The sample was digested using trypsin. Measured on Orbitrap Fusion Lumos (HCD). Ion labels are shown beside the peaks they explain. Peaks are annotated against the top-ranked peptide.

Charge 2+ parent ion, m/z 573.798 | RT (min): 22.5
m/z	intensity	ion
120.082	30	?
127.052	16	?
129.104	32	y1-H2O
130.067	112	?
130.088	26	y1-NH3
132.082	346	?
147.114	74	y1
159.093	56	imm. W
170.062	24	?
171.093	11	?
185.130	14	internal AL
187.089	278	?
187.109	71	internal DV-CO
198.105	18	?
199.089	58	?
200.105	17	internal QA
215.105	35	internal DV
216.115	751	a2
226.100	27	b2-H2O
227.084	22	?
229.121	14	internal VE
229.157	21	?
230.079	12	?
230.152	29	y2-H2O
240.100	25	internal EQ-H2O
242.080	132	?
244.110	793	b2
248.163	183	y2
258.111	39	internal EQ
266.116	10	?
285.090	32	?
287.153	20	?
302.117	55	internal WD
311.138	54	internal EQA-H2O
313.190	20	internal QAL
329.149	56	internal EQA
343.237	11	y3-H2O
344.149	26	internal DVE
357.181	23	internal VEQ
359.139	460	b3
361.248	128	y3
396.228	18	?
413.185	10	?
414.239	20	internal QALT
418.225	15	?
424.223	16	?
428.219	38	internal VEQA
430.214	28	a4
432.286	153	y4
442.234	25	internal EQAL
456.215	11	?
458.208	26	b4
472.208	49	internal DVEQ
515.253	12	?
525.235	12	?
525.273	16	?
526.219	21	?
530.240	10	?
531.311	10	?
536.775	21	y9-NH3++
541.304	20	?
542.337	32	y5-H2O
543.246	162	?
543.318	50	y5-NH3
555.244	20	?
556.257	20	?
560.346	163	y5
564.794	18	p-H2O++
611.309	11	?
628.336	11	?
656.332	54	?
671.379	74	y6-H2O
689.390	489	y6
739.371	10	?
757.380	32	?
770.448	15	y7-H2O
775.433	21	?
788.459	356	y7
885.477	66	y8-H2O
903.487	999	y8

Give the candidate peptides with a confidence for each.
GWDVEQALTK - 99%

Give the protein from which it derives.
Dual E2 ubiquitin-conjugating enzyme/E3 ubiquitin-protein ligase BIRC6 (A0A4X1TAP8), residues 4334 to 4343 (other genes whose proteins hold it: 21).